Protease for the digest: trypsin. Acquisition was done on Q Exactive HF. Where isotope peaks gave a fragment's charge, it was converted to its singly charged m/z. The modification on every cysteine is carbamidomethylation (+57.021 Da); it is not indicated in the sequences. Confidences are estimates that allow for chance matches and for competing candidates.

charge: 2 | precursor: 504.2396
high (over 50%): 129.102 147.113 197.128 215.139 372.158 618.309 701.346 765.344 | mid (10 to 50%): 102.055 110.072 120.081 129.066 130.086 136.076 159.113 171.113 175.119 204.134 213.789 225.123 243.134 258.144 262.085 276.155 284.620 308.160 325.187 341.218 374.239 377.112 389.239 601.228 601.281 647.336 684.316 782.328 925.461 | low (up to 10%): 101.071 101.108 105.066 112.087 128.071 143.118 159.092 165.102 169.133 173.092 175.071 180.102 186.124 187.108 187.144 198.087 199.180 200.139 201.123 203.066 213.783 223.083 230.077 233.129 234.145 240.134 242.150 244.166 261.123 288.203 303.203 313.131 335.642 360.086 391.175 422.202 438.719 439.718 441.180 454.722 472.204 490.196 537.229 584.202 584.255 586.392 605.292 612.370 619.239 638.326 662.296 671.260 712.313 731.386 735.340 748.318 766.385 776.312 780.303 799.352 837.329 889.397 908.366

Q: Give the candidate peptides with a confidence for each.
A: EIM[Oxidation]NDLEK (0.99)

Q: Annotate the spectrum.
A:
| m/z | ion |
|---|---|
| 101.11 | Imm-K |
| 102.06 | a1 |
| 129.10 | y1-18 |
| 130.09 | y1-17 |
| 147.11 | y1 |
| 215.14 | a2 |
| 225.12 | b2-18 |
| 230.08 | internal ND |
| 243.13 | b2 |
| 258.14 | y2-18 |
| 262.09 | internal M[Oxidation]N |
| 276.16 | y2 |
| 372.16 | b3-18 |
| 377.11 | internal M[Oxidation]ND |
| 389.24 | y3 |
| 439.72 | y7^2 |
| 472.20 | internal NDLE |
| 490.20 | internal IM[Oxidation]ND |
| 601.23 | b5-18 |
| 601.28 | y5-17 |
| 618.31 | y5 |
| 619.24 | b5 |
| 701.35 | y6-64 |
| 748.32 | y6-17 |
| 765.34 | y6 |